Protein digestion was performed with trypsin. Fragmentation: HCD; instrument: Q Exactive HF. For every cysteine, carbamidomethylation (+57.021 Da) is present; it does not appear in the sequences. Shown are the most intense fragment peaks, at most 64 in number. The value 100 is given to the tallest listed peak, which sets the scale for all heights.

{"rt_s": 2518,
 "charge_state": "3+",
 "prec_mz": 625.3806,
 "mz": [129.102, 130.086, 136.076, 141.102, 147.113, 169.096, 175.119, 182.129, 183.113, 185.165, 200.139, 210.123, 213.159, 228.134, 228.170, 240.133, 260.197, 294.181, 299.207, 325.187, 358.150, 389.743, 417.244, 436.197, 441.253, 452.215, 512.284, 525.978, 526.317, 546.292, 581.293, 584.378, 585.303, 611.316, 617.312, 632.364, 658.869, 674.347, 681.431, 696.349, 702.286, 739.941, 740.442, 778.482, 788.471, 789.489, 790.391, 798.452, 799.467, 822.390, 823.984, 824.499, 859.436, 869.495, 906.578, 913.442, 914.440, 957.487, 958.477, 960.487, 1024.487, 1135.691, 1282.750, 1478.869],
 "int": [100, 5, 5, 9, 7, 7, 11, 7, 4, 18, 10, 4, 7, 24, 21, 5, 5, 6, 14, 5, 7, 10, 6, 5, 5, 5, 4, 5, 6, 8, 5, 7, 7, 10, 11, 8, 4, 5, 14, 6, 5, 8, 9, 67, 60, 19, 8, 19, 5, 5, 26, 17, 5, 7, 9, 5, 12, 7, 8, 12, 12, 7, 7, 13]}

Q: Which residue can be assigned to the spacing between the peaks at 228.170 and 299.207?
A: For a gap of 71.037, the match is alanine (A), with residue mass 71.037.

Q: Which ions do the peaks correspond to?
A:
147.113	y1
260.197	y2
584.378	y6
681.431	y7
778.482	y8
389.743	y8++
906.578	y9
1135.691	y11
1282.750	y12
1478.869	y14
739.941	y14++
788.471	y15++
525.978	y15+++
823.984	y16++
228.170	b2
299.207	b3
129.102	y1-H2O
130.086	y1-NH3
141.102	b3-H2O++
799.467	b16-NH3++
228.134	int(VGA)
294.181	int(PPV)
325.187	int(PVGA)
441.253	int(PPVF)
526.317	y15+++ isotope
740.442	y14++ isotope

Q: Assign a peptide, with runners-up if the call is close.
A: VKAPPVFTQKPPPVGALK 99%